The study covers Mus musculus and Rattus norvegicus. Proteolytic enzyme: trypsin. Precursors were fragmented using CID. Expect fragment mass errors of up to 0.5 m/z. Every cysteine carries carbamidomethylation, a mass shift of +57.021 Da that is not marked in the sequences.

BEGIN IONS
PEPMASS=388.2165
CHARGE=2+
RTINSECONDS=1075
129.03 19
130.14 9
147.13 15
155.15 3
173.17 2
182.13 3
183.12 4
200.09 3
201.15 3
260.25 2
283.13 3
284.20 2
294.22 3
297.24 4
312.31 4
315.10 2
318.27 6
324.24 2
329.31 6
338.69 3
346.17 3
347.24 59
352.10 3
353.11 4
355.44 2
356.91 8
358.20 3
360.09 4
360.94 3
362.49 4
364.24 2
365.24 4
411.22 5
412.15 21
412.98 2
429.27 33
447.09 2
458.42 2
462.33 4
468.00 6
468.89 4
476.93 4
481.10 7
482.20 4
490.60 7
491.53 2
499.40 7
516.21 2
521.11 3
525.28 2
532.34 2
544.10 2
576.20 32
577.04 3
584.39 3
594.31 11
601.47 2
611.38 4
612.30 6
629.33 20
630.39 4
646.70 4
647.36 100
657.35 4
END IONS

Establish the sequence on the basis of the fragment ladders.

The neutral mass calculated from the precursor m/z 388.2165 and charge 2+ is 774.418 Da.

The y ladder begins at 19.018 (water plus a proton) and is read from the C-terminus:
y1 147.13: +128.11 = K/Q
y2 260.25: +113.12 = L/I
y3 347.24: +86.99 = S
y4 462.33: +115.09 = D
y5 576.20: +113.87 = N
y6 647.36: +71.16 = A
Mass difference, last y ion to MH+: 128.07 = K/Q

b series, reading in from the N-terminus, initial value a proton (1.007):
b2 200.09: +199.08 = maybe A + K/Q; order not shown
b4 429.27: +229.18 = maybe D + N, or K/Q + T; order not shown
b5 516.21: +86.94 = S
b6 629.33: +113.12 = L/I
MH+ less water exceeds the last b ion by 128.09, corresponding to K/Q

The peptide comes out as KANDSLK, calculated mass 774.424 Da. The masses do not tell L from I or K from Q, so that choice is not read from the ladders.

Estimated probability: 99%
Assignments: 129.03 [y1-H2O], 147.13 [y1], 182.13 [b2-H2O], 183.12 [b2-NH3], 200.09 [b2], 260.25 [y2], 297.24 [b3-NH3], 347.24 [y3], 411.22 [b4-H2O], 412.15 [b4-NH3], 412.98 [b4-NH3 isotope], 429.27 [b4], 462.33 [y4], 516.21 [b5], 576.20 [y5], 577.04 [y5 isotope], 611.38 [b6-H2O], 612.30 [b6-NH3], 629.33 [b6], 647.36 [y6]